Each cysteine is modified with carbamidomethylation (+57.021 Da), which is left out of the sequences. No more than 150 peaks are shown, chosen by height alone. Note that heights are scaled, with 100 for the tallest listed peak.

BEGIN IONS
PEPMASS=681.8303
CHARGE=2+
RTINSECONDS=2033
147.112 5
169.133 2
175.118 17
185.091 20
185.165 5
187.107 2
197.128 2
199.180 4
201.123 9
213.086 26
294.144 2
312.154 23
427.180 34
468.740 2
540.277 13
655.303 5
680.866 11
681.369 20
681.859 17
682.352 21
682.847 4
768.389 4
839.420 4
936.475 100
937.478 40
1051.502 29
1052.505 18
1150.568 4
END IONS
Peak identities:
175.118 → y_1
540.277 → y_4
655.303 → y_5
768.389 → y_6
839.420 → y_7
936.475 → y_8
468.740 → y_8++
1051.502 → y_9
1150.568 → y_10
213.086 → b_2
312.154 → b_3
427.180 → b_4
294.144 → b_3-H2O
185.091 → a_2
169.133 → int(PV-CO)
197.128 → int(PV)
937.478 → y_8 iso1
1052.505 → y_9 iso1
Top hit: DPVDPAIN[+0.9840]YTTR - 99%
PTMs: deamidation on N8
Elemental formula: C59H91N15O22
Theoretical neutral mass: 1361.6463 Da
Explained intensity: 78%
Cleavages seen: 8 of 11
Neutral mass: 1361.646 Da

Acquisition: Digest: trypsin. The instrument used was Q Exactive HF.